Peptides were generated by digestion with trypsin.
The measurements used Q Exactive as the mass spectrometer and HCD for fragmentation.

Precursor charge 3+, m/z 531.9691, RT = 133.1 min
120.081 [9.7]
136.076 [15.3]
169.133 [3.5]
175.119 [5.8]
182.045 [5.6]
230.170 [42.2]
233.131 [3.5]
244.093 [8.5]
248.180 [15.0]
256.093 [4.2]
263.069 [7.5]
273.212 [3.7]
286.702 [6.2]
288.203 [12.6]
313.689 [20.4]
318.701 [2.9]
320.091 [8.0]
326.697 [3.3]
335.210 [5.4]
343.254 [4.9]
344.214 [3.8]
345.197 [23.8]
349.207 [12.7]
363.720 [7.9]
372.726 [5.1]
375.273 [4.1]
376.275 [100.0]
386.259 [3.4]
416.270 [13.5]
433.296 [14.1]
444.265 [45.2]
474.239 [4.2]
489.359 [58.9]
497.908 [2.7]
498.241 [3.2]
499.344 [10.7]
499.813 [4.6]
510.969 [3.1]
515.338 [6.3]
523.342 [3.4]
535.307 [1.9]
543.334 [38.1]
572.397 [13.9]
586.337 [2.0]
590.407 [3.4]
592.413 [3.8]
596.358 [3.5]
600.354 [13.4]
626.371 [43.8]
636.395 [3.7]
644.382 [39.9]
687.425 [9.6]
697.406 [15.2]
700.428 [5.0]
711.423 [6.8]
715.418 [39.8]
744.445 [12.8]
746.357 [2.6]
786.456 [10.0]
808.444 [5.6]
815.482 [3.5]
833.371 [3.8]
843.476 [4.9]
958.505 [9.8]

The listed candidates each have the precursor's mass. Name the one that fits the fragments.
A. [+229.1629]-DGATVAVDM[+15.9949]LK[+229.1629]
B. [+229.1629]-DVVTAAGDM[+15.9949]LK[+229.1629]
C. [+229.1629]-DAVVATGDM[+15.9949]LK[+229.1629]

The peptide is [+229.1629]-DVVTAAGDM[+15.9949]LK[+229.1629] (B). Looking at matched b and y ions, we get 7 for A, 13 for B and 9 for C.

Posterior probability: 0.99
Fragment annotation:
m/z 376.275: y1
m/z 489.359: y2
m/z 636.395: y3
m/z 318.701: y3++
m/z 808.444: y5
m/z 345.197: b1
m/z 444.265: b2
m/z 543.334: b3
m/z 644.382: b4
m/z 715.418: b5
m/z 786.456: b6
m/z 843.476: b7
m/z 958.505: b8
m/z 572.397: y3-CH4SO
m/z 286.702: y3-CH4SO++
m/z 744.445: y5-CH4SO
m/z 626.371: b4-H2O
m/z 697.406: b5-H2O
m/z 416.270: a2
m/z 515.338: a3
m/z 687.425: a5
m/z 815.482: a7
m/z 244.093: internal AGD
m/z 263.069: internal DM[+15.9949]
m/z 320.091: internal GDM[+15.9949]
m/z 230.170: tag ion